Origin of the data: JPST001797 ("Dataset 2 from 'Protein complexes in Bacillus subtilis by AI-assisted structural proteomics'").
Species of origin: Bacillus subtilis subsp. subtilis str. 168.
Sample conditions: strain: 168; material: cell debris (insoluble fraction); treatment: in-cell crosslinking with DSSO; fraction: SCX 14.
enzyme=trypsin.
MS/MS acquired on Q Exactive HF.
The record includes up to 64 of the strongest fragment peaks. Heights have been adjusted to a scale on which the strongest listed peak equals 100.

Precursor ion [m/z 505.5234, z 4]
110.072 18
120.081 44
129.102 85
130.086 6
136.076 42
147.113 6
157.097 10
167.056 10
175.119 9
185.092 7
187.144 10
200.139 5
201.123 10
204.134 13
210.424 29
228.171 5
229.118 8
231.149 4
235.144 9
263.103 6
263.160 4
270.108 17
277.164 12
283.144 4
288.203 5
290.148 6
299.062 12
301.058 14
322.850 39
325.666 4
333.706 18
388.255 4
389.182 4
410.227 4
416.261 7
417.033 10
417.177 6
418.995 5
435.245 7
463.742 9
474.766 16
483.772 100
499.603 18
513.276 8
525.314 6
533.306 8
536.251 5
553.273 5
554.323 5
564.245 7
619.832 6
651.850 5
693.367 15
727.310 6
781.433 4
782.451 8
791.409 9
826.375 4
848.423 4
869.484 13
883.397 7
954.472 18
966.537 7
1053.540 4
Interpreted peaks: y1+ +K (147.113); y2+ +G (204.134); y4+ +AI (388.255); y5+ +H (525.314); y5++ (263.160); y8+ +GTV (782.451); y9+ +S (869.484); y9++ (435.245); y10+ +P (966.537); y10++ (483.772); y10+++ (322.850); y11++ +V (533.306); y12+++ +Y (410.227); b2+ +VK (228.171); b7+ (791.409); b8+ +Y (954.472); b9+ +V (1053.540); y1-H2O+ (129.102); y1-NH3+ (130.086); y10-H2O++ (474.766); int PS-CO (157.097); int PS (185.092); int TV (201.123); int DF (263.103); int PGD (270.108); int PGDF (417.177); int PGDFF (564.245); int PGDFFY (727.310); imm(H) (110.072); imm(F) (120.081); imm(Y) (136.076)
First choice: VKPGDFFYVPSGTVHAIGK (confidence 99%)
Mods: none
Chemical formula: C96H143N23O25
Mass error: +1.0 ppm
Intensity explained: 66%
Cleavages seen: 10 of 18
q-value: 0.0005
From protein: Mannose-6-phosphate isomerase ManA (manA, O31646)
Position in protein: 158-176
Protein's organism: Bacillus subtilis
Neutral mass: 2018.064 Da
Order not shown by the fragments: V1-K2, P3-F7, G12-V14, A16-I17